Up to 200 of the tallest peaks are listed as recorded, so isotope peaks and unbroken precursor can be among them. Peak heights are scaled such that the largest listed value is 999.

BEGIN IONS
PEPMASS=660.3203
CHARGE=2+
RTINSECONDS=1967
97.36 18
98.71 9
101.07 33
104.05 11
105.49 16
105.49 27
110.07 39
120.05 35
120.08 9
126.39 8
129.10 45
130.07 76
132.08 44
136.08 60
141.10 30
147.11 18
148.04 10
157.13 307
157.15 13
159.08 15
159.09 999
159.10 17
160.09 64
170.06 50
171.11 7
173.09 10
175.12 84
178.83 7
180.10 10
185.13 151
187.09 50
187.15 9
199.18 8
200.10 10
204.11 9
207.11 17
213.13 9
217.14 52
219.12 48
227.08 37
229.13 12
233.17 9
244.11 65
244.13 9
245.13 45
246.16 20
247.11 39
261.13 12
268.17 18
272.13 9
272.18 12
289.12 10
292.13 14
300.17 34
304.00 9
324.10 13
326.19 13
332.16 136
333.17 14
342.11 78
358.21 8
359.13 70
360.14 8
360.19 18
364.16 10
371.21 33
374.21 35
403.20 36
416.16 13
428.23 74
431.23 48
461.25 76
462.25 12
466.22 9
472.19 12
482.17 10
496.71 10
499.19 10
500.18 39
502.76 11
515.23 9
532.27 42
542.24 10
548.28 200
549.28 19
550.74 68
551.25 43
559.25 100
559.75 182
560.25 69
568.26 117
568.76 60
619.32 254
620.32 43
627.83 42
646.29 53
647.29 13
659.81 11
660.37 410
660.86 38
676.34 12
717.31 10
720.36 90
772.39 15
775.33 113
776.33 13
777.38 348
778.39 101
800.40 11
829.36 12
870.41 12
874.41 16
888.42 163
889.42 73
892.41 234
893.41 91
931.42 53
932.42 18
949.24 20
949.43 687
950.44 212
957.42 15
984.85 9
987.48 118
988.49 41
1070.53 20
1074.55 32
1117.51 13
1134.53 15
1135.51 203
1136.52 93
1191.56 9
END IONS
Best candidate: ALWGDGTASSQAR [99%]
Precursor error: -0.4 ppm
Intensity explained: 65%
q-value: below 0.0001
Taxon: Paracoccus denitrificans
Residues the ladder does not order: A1-L2
Peak identities: 101.07 -> Q immonium, 157.13 -> a2, 159.09 -> W immonium, 160.09 -> W immonium M+1, 173.09 -> internal TA, 175.12 -> y1, 185.13 -> b2, 200.10 -> internal QA, 229.13 -> y2-NH3, 244.11 -> internal WG, 246.16 -> y2, 272.18 -> internal LW-CO, 300.17 -> internal LW, 359.13 -> internal WGD, 360.14 -> internal WGD M+1, 371.21 -> b3, 374.21 -> y3, 416.16 -> internal WGDG, 428.23 -> b4, 461.25 -> y4, 462.25 -> y4 M+1, 466.22 -> y10-H2O++, 548.28 -> y5, 549.28 -> y5 M+1, 559.25 -> y11-H2O++, 559.75 -> y11-NH3++, 560.25 -> y11-NH3++ M+1, 568.26 -> y11++, 568.76 -> y11++ M+1, 619.32 -> y6, 620.32 -> y6 M+1, 720.36 -> y7, 777.38 -> y8, 778.39 -> y8 M+1, 892.41 -> y9, 893.41 -> y9 M+1, 931.42 -> y10-H2O, 932.42 -> y10-H2O M+1, 949.43 -> y10, 950.44 -> y10 M+1, 1117.51 -> y11-H2O, 1135.51 -> y11, 1136.52 -> y11 M+1

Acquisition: Sample: Paracoccus denitrificans SD1. Sample conditions: material: cells. The protease here was trypsin. Spectra were acquired by HCD fragmentation; the instrument was Orbitrap Exploris 480.